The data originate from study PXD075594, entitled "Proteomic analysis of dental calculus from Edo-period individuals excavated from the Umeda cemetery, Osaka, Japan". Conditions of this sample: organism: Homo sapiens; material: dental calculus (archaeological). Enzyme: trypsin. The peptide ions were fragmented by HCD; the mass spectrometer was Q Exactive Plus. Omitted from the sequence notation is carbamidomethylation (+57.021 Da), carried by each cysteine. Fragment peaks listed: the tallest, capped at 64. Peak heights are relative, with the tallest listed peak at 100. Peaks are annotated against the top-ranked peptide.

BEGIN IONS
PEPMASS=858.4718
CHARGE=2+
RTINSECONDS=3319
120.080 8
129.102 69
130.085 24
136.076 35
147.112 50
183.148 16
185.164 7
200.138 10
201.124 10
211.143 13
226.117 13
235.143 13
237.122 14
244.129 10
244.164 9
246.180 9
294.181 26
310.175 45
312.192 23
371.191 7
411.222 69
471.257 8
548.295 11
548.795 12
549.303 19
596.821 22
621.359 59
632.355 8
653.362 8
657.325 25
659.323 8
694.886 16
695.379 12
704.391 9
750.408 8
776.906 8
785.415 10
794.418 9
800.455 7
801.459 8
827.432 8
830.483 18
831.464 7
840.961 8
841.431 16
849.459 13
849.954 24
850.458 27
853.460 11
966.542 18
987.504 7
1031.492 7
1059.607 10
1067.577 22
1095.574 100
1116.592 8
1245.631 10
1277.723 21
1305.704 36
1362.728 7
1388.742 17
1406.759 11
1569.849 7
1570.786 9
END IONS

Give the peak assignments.
y1-H2O+ 129.102, y1-NH3+ 130.085, immonium Y 136.076, y1+ 147.112, internal PI-CO 183.148, internal PI 211.143, internal PIT-H2O 294.181, y2+ 310.175, internal PIT 312.192, y3+ 411.222, b9++ 548.295, b9++ iso1 548.795, b10++ 596.821, y5+ 621.359, b11++ 653.362, b5+ 657.325, b12-H2O++ 694.886, b12-NH3++ 695.379, y6+ 750.408, b13-NH3++ 776.906, b13++ 785.415, y13++ 794.418, parent-H2O++ 849.459, parent-NH3++ 849.954, parent-NH3++ iso1 850.458, b7+ 853.460, b8+ 966.542, y9+ 1059.607, a9+ 1067.577, b9+ 1095.574, a11+ 1277.723, b11+ 1305.704, b12-H2O+ 1388.742, b12+ 1406.759, b13+ 1569.849, y13-NH3+ 1570.786

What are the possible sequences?
KRENEPVLEPITYK - high, 99%

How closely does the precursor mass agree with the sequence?
Calculated m/z: 858.4700; error: +2.1 ppm.

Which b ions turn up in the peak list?
b5, b7, b8, b9, b10, b11, b12 and b13.

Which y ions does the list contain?
y1, y2, y3, y5, y6, y9 and y13.